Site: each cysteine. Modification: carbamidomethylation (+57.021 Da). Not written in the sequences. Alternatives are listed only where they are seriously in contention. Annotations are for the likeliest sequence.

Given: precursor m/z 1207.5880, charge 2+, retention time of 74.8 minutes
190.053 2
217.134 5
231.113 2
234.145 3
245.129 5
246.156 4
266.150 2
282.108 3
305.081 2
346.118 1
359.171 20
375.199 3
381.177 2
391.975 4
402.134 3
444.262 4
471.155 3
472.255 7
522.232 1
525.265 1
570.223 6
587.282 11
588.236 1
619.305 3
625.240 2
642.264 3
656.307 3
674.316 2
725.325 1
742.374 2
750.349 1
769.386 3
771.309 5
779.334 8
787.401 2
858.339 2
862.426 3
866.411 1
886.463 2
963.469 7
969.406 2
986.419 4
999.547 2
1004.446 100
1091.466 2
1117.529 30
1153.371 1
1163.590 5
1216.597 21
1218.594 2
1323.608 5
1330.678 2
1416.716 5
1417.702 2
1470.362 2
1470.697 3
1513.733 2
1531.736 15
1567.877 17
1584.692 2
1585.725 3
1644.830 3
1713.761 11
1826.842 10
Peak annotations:
234.145,y2 +SK
619.305,y6
779.334,y7 +C
1004.446,y9 +PQ
1117.529,y10 +L
1216.597,y11 +V
1416.716,y13 +SI
1531.736,y14 +D
1644.830,y15 +I
656.307,b5
1513.733,y14-H2O
231.113,b2-H2O
866.411,b7-NH3
217.134,int. PF-CO
245.129,int. PF
346.118,int. CNA
359.171,int. PFN
375.199,int. FNI
472.255,int. PFNI
522.232,int. YPFN
587.282,int. PFNID
642.264,int. PQCNAA
674.316,int. PFNIDS
Ranking:
* FTYPFNIDSIVLPQCNAAESK, confident, 99%
Mods: only the fixed ones; Monoisotopic mass: 2413.1624 Da; Bonds covered: 10 of 20; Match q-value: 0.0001; Organism: Schistosoma mansoni

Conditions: Species sampled: Schistosoma mansoni. The sample: material: esophageal fragment; time: adult, 45 days after mouse infection. Peptides were produced with trypsin as the protease.